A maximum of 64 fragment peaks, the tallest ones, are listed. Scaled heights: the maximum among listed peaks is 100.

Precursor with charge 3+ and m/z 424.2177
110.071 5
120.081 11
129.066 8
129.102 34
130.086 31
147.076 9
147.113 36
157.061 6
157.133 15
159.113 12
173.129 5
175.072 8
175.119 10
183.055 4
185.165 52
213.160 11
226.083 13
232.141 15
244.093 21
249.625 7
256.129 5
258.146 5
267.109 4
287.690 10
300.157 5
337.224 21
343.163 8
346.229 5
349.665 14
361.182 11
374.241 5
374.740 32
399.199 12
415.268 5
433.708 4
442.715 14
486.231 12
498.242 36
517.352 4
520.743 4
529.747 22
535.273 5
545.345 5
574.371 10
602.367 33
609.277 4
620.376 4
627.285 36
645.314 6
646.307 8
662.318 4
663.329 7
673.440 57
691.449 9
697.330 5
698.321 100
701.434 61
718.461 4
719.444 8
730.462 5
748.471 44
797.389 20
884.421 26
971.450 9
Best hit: VLSSSVAEHEGR
How sure: 99%
Mods: none | Formula: C52H87N17O20 | Precursor error: -0.0 ppm | Explained intensity: 45% | Observed mass: 1269.631 Da | Order not shown by the fragments: V1-L2
Fragment assignments: 175.119 (y(1)) | 232.141 (y(2)) | 361.182 (y(3)) | 498.242 (y(4)) | 249.625 (y(4) 2+) | 627.285 (y(5)) | 698.321 (y(6)) | 349.665 (y(6) 2+) | 797.389 (y(7)) | 399.199 (y(7) 2+) | 884.421 (y(8)) | 442.715 (y(8) 2+) | 971.450 (y(9)) | 486.231 (y(9) 2+) | 529.747 (y(10) 2+) | 213.160 (b(2)) | 609.277 (y(5)-H2O) | 433.708 (y(8)-H2O 2+) | 520.743 (y(10)-H2O 2+) | 185.165 (a(2)) | 147.076 (internal-SS-CO) | 157.061 (internal-SS-H2O) | 175.072 (internal-SS) | 258.146 (internal-SVA) | 267.109 (internal-EH) | 300.157 (internal-VAE) | 110.071 (imm H)

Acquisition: The sample comes from Lathyrus oleraceus. The study asks how lipids move from the chloroplast envelope to the thylakoid membrane, testing for direct membrane contacts. Pea chloroplast membranes were split into inner envelope and thylakoid fractions and then separated on continuous sucrose gradients. Serial gradient fractions were profiled by proteomics to find proteins enriched in an intermediate-density membrane population. The sample: material: chloroplast membrane fraction; extract: sucrose gradient membrane fraction, in-gel tryptic digest. The protease here was trypsin. Which instrument? Orbitrap Eclipse.